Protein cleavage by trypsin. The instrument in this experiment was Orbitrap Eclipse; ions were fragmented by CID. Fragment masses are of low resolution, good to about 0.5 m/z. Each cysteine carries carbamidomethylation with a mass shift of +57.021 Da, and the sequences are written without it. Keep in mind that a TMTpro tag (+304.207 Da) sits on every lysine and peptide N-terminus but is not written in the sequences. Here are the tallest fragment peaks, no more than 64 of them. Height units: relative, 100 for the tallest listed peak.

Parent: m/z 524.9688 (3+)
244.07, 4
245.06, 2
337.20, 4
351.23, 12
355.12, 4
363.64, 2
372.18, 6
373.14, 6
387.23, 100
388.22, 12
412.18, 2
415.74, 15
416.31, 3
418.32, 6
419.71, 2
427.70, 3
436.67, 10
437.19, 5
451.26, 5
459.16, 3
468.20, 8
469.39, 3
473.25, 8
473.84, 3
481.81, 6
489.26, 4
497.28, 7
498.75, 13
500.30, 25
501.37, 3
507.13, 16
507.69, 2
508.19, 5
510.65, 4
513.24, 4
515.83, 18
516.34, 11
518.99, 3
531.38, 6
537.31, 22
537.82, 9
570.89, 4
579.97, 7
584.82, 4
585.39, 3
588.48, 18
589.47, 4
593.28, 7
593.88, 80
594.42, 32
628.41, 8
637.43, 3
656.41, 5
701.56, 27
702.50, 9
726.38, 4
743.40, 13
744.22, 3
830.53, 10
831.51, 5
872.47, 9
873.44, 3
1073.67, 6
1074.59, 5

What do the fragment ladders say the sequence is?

Precursor m/z 524.9688 at 3+ works out to 1571.885 Da neutral mass.

y series, C-terminal residue first, counted from water plus a proton (19.018):
y(n) 387.23: +368.21 = an open gap
y(n) 500.30: +113.07 = L/I
y(n) 628.41: +128.11 = Q
y(n) 743.40: +114.99 = D
y(n) 872.47: +129.07 = E
From the last y ion up to MH+: 700.42 = an open gap

With a proton (1.007) as the starting point, the b ladder from the N-terminus reads:
b1 418.32: +417.31 = L/I with the terminal +304.21
b2 531.38: +113.06 = L/I
b3 588.48: +57.10 = G
b4 701.56: +113.08 = L/I
b5 830.53: +128.97 = E
b7 1073.67: +243.14 = tentatively D + Q, or E + N, or G + W, or R + S, order unknown

So far the sequence reads LLGLEDQL[368.21], with masses in place of the unread parts. L stands for leucine or isoleucine, which have the same mass.

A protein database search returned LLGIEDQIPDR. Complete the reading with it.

PDR accounts for the 368.21 gap (calc. 368.181).
Its calculated mass is 1571.884 Da, and the precursor gives 1571.885.

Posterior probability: 99%
Fragment annotation:
mz,ion
372.18,y6^2
387.23,y3
388.22,y3 isotope
415.74,b5^2
418.32,b1
436.67,y7^2
500.30,y4
501.37,y4 isotope
531.38,b2
537.31,b7^2
588.48,b3
589.47,b3 isotope
593.88,b8^2
628.41,y5
701.56,b4
702.50,b4 isotope
726.38,y6-NH3
743.40,y6
744.22,y6 isotope
830.53,b5
831.51,b5 isotope
872.47,y7
873.44,y7 isotope
1073.67,b7
1074.59,b7 isotope